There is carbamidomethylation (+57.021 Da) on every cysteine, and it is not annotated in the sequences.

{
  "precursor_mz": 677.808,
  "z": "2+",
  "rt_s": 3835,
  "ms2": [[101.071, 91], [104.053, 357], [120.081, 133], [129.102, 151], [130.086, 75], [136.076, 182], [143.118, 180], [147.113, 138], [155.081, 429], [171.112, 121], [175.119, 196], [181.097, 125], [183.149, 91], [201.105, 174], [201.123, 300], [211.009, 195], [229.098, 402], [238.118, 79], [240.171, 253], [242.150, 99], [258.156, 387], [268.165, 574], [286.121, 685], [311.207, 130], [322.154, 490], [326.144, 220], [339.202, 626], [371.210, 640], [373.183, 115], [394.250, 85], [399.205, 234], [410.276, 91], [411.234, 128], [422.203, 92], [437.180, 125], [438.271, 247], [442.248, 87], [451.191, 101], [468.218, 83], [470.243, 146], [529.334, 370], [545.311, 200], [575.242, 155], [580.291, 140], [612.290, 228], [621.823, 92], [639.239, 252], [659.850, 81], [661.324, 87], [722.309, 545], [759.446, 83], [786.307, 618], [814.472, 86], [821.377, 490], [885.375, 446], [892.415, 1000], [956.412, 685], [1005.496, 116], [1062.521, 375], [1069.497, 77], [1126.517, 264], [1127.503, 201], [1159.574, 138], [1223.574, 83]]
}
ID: MPGIAVFSDDM[Oxidation]R - 99%
PTMs: oxidation on M11; Formula: C57H91N15O19S2; Calculated monoisotopic mass: 1353.6057 Da; From protein: Pullulanase, type I (pulA, D8DXY8); Taxon: Segatella baroniae
What each peak is: M immonium at 104.053, F immonium at 120.081, y1 at 175.119, a2 at 201.105, b2 at 229.098, internal GIA at 242.150, y2-CH4SO at 258.156, internal PGI at 268.165, b3 at 286.121, y2 at 322.154, internal PGIA at 339.202, a4 at 371.210, y3-CH4SO at 373.183, b4 at 399.205, y3 at 437.180, internal PGIAV at 438.271, a5 at 442.248, b5 at 470.243, y5-CH4SO at 575.242, y11-CH4SO++ at 580.291, y11++ at 612.290, y5 at 639.239, y6-CH4SO at 722.309, y6 at 786.307, y7-CH4SO at 821.377, y7 at 885.375, y8-CH4SO at 892.415, y8 at 956.412, y9-CH4SO at 1005.496, y10-CH4SO at 1062.521, y9 at 1069.497, y10 at 1126.517, y11-CH4SO at 1159.574, y11 at 1223.574

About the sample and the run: Taxonomy: Segatella baroniae B14. The protease used was trypsin. Mass spectrometer Q Exactive HF, fragmentation HCD.